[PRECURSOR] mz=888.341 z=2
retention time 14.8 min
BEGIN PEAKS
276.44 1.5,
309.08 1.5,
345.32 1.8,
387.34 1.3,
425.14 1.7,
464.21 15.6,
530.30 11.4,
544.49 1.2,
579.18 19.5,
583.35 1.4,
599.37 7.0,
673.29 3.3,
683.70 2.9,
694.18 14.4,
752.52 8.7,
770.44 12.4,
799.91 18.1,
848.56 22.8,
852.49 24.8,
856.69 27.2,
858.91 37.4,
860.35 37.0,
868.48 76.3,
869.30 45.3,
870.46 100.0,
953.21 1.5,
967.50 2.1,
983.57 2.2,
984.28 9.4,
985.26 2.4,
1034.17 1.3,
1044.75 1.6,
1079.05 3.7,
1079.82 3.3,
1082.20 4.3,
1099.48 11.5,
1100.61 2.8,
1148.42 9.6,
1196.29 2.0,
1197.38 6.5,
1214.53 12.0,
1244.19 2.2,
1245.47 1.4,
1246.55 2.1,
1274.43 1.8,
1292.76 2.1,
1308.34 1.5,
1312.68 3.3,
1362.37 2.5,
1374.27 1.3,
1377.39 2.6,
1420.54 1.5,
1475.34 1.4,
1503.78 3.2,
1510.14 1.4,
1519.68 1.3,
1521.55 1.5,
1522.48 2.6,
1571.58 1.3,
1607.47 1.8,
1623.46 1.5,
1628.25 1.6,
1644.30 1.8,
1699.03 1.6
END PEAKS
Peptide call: [+229.1629]-AGGDS[+79.9663]GNVDDDC[+57.0215]ER
Confidence in the match: 0.99
Lower-ranked matches: none in contention
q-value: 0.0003
Protein's organism: Homo sapiens
Neutral mass: 1774.667 Da
Order taken from the database: A1-D4, S5-N7, C12-R14
Marked peaks: y3 +C[+57.0215]ER at 464.21, y4 +D at 579.18, y5 +D at 694.18, y10 at 1246.55, b4 at 530.30, b7 +S[+79.9663]GN at 868.48, b8 +V at 967.50, b9 +D at 1082.20, b10 +D at 1197.38, b11 +D at 1312.68, y10-98 at 1148.42, y13-98 at 1377.39, b5-98 at 599.37, b7-98 at 770.44, b9-98 at 984.28, b10-98 at 1099.48, b11-98 at 1214.53, b13-98 at 1503.78, b7+i at 869.30, b9-98+i at 985.26, b10-98+i at 1100.61

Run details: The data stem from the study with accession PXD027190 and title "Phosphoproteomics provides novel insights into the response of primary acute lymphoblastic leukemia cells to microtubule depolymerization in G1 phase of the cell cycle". Sample origin: Homo sapiens. Sample conditions: strain: ALL-5 primary acute lymphoblastic leukemia cells; material: cells (G1 phase, elutriated); health: acute lymphoblastic leukemia; medium: Iscove's Modified Dulbecco's Medium with supplements; extract: phosphopeptide enriched (TiO2 and Fe-NTA). Digestion was done with trypsin. Mass spectrometer: Orbitrap Fusion Lumos. Fragment m/z values are accurate only to about 0.5.